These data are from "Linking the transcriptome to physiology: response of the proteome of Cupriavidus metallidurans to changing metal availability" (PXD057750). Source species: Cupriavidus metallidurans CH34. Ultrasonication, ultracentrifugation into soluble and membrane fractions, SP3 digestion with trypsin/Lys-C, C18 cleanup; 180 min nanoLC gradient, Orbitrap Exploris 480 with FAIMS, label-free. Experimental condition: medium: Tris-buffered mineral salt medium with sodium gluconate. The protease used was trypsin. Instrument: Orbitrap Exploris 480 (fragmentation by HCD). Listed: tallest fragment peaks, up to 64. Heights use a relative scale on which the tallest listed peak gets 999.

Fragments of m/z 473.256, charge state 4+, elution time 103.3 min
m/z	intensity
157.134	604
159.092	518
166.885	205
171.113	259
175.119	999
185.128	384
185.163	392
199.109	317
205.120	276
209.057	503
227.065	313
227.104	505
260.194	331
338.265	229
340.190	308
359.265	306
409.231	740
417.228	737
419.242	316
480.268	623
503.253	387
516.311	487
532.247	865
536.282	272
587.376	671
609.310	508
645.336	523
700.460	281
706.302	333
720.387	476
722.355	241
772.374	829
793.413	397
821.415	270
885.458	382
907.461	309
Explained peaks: 175.119 -> y(1) +R, 409.231 -> y(3) +PH, 205.120 -> y(3)^2, 480.268 -> y(4) +A, 609.310 -> y(5) +E, 772.374 -> y(6) +Y, 885.458 -> y(7) +L, 185.128 -> b(2) +LA, 157.134 -> a(2), 159.092 -> immonium W
Peptide candidates:
1. LAVLDHAWVLYEAPHR - very strong
Chemical formula: C89H132N24O22 | Calculated monoisotopic mass: 1888.9948 Da | Explained intensity: 36% | Backbone bonds with an ion: 7 of 15 | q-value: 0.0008 | Protein's organism: Cupriavidus metallidurans